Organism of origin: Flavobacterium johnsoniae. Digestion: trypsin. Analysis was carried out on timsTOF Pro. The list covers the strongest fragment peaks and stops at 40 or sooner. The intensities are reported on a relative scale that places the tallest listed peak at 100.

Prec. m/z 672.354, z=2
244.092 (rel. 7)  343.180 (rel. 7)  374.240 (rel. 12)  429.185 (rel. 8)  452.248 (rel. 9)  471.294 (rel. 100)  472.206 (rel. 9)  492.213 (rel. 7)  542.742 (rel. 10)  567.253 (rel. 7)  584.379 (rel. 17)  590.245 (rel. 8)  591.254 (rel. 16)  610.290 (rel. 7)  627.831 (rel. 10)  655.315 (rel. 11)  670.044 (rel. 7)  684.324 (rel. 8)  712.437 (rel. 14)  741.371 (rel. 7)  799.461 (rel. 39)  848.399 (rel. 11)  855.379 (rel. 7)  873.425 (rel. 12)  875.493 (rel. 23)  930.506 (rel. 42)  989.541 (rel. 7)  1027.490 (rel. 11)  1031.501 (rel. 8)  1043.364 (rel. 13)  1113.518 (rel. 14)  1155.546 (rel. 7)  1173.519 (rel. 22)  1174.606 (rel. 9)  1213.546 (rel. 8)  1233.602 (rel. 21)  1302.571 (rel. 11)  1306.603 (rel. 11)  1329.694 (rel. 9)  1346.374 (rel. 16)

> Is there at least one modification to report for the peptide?
The answer is no.

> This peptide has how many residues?
Its length is 13 residues.

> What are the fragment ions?
  374.240 y4
  471.294 y5
  584.379 y6
  712.437 y7
  799.461 y8
  930.506 y9
  873.425 b8
  1027.490 b10
  627.831 y12-H2O++
  244.092 internal NE

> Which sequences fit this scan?
AVNEMSQLPGIGK (99%)

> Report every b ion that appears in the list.
b8 and b10.